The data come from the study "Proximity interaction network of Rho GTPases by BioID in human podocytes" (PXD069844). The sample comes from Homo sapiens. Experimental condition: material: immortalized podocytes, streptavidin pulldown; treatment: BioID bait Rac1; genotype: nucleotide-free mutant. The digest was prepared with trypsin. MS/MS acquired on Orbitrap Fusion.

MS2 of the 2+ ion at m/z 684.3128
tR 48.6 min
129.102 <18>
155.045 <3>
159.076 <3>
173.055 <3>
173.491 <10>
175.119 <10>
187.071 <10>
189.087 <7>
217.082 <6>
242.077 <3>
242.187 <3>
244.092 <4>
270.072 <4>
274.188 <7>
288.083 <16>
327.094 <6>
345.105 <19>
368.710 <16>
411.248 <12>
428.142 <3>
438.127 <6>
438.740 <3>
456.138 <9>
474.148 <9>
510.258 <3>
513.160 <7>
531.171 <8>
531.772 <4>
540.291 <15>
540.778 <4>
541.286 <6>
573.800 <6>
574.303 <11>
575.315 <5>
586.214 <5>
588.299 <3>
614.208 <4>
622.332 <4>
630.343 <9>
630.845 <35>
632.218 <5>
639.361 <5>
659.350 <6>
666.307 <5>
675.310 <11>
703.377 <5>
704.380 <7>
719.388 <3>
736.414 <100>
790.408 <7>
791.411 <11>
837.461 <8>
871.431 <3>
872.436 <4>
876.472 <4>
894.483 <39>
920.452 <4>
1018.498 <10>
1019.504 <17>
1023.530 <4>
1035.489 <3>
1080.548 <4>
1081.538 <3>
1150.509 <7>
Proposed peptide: [+27.9949]-SGDGEGTPVEHVR
Probability: 0.80
Runners-up: S[+27.9949]GDGEGTPVEHVR (0.10)
Protein match: Cytoplasmic FMR1-interacting protein 1 (CYFIP1, Q7L576)
Residues: 1228-1240
Species: Homo sapiens
Measured neutral mass: 1366.611 Da
Fragment annotation (first sequence):
175.119,y1
274.188,y2
411.248,y3
540.291,y4
639.361,y5
736.414,y6
368.710,y6^2
837.461,y7
894.483,y8
1023.530,y9
1080.548,y10
540.778,y10^2
173.055,b2
288.083,b3
345.105,b4
474.148,b5
531.171,b6
632.218,b7
622.332,y5-NH3
719.388,y6-NH3
876.472,y8-H2O
438.740,y8-H2O^2
531.772,y10-H2O^2
155.045,b2-H2O
270.072,b3-H2O
327.094,b4-H2O
456.138,b5-H2O
513.160,b6-H2O
614.208,b7-H2O
675.310,precursor-H2O^2
159.076,int(GT)
187.071,int(GE)
244.092,int(GEG)